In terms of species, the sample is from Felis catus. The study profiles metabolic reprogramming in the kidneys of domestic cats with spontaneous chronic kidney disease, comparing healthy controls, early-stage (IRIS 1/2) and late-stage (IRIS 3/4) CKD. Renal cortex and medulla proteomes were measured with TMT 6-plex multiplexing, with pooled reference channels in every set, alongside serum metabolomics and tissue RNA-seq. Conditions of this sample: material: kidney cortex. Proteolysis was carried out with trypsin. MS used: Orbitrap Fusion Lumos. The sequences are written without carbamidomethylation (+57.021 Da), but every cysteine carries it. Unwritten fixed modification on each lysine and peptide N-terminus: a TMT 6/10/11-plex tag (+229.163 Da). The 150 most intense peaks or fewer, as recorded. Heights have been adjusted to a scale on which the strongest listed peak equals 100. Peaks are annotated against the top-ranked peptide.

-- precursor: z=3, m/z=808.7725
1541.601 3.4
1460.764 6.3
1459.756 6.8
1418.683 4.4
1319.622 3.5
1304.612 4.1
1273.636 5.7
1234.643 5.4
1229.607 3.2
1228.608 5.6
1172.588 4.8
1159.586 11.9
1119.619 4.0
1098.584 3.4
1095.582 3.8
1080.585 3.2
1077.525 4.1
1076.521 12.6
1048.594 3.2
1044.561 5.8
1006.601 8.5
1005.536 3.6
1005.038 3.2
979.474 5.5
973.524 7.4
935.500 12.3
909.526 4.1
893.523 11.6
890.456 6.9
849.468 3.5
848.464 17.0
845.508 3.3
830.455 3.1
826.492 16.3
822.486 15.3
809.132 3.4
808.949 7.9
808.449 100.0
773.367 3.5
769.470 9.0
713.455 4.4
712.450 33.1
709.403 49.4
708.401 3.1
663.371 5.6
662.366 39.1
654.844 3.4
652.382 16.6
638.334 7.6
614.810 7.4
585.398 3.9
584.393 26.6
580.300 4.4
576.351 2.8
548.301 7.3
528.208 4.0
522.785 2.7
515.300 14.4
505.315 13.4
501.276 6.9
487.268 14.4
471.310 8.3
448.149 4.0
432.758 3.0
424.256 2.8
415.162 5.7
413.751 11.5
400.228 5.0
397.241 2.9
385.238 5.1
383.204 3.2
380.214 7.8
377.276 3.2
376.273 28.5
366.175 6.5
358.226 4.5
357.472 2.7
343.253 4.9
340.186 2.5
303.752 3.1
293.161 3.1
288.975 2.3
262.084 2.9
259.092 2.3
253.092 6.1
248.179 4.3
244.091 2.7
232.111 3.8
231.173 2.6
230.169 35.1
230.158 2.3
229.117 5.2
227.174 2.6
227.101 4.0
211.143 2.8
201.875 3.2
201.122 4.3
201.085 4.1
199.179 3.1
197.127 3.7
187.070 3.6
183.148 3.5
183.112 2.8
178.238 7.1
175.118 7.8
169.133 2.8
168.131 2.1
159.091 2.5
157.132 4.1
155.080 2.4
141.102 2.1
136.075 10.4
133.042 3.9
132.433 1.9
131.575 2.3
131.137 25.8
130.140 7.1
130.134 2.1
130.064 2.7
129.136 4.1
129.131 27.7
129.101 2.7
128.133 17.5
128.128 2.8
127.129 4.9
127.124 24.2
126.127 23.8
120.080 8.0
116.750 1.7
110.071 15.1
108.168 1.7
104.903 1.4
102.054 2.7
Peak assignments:
y4+	709.403
tag ion	230.169
b4+	712.450
y1+	376.273
reporter	129.131
b3+	584.393
reporter	131.137
reporter	127.124
reporter	126.127
reporter	128.133
y3+	652.382
b6+	826.492
y5+	822.486
y2+	505.315
b9+	1159.586
y6+	893.523
b5+	769.470
y7+	1006.601
b2+	471.310
imm(F)	120.080
b7+	973.524
reporter	130.140
b8+	1044.561
reporter	127.129
b1+	358.226
b4+ isotope	713.455
b11+	1418.683
b7-CH4SO+	909.526
reporter	129.136
b3+ isotope	585.398
imm(C(cam))	133.042
b10+	1319.622
y1+ isotope	377.276
int GGM[Oxidation]	262.084
reporter	128.128
imm(E)	102.054
tag ion isotope	231.173
reporter	130.134
Sequences that fit:
* QLIQGGM[Oxidation]ADCVLALGFEK - 99%
Mods: oxidation on M7
Theoretical neutral mass: 2423.2958 Da
Explained intensity: 45%
Bond coverage: 17 of 17
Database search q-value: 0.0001
From protein: Sterol carrier protein 2 (SCP2, A0ABI7ZBT2)
Measured neutral mass: 2423.296 Da